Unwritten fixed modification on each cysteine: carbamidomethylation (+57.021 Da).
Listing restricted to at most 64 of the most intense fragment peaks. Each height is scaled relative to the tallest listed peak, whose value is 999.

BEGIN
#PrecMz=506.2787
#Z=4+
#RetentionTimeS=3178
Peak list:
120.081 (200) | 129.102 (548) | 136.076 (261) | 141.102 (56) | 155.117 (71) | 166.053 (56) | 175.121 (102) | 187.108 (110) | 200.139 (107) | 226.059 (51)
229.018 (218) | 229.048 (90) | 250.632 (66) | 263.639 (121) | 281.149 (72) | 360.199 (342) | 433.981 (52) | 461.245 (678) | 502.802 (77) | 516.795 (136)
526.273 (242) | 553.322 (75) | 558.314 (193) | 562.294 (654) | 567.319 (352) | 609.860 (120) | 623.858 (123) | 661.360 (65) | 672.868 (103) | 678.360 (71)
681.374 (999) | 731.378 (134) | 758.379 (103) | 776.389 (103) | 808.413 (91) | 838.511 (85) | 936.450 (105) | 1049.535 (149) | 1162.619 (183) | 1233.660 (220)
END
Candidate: KALLERTGYTLDVTTGQR
Estimated confidence: 99%
Elemental formula: C87H148N26O29
Error: -2.4 ppm
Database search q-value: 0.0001
Neutral mass: 2021.086 Da
Interpreted peaks:
- 175.121: y1+ +R
- 360.199: y3+ +GQ
- 461.245: y4+ +T
- 562.294: y5+ +T
- 661.360: y6+ +V
- 776.389: y7+ +D
- 200.139: b2+ +KA
- 516.795: b9++
- 567.319: b10++ +T
- 623.858: b11++ +L
- 681.374: b12++ +D
- 758.379: y7-H2O+
- 558.314: b10-H2O++
- 672.868: b12-NH3++
- 136.076: imm. Y

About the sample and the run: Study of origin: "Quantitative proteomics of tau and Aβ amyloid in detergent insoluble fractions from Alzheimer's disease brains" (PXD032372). Species: Homo sapiens. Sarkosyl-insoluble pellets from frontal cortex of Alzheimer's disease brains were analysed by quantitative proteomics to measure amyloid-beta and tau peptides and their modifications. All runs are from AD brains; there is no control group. Sample conditions: material: frontal cortex; clinical group: Alzheimer's disease. The peptides result from digestion with Lys-N. Instrument: Orbitrap Eclipse, HCD.